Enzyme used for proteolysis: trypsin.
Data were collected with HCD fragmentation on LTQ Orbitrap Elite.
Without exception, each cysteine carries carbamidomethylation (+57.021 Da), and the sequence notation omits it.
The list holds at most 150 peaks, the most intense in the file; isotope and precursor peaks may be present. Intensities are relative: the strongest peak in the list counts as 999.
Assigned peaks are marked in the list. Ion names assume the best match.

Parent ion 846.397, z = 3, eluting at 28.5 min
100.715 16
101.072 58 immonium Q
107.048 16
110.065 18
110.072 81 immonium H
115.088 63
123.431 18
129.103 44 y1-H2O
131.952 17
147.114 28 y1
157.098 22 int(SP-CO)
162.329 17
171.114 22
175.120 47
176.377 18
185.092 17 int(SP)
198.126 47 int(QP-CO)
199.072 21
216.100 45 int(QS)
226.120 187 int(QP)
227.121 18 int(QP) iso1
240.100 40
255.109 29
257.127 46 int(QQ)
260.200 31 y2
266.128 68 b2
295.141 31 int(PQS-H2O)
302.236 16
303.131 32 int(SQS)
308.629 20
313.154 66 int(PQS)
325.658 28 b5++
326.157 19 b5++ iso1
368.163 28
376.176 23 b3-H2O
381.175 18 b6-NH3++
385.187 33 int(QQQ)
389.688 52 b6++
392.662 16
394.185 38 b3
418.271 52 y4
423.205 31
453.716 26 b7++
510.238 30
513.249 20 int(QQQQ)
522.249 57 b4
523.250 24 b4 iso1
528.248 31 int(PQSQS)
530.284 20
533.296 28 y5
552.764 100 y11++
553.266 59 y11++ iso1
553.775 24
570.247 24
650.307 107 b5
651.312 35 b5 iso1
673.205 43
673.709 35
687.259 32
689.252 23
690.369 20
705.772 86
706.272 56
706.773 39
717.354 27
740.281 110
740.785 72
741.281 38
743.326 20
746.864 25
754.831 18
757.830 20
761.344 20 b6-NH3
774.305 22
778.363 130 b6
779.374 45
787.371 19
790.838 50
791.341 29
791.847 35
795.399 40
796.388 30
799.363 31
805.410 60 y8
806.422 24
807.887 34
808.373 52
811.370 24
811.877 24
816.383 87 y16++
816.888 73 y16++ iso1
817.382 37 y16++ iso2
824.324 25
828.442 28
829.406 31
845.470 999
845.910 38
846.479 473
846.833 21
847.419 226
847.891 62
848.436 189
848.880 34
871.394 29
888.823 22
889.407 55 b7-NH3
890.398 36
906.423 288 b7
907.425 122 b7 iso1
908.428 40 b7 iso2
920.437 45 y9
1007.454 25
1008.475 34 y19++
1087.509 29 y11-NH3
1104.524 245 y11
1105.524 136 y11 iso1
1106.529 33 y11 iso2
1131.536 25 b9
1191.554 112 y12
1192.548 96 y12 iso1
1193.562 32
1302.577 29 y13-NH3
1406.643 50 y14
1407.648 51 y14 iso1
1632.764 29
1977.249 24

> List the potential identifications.
#1 HQQQQQQPQSQSPSDSNADGTLK 99%

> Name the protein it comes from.
G-protein alpha subunit family protein (FOB64_000540, A0A8H6C3Q1), residues 55 to 77.

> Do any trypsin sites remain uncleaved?
Zero missed sites.

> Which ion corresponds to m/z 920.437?
m/z 920.437 is identified as y9, representing the last 9 residues (DSNADGTLK), charge 1+.

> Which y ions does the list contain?
y1, y2, y4, y5, y8, y9, y11, y12, y14, y16 and y19.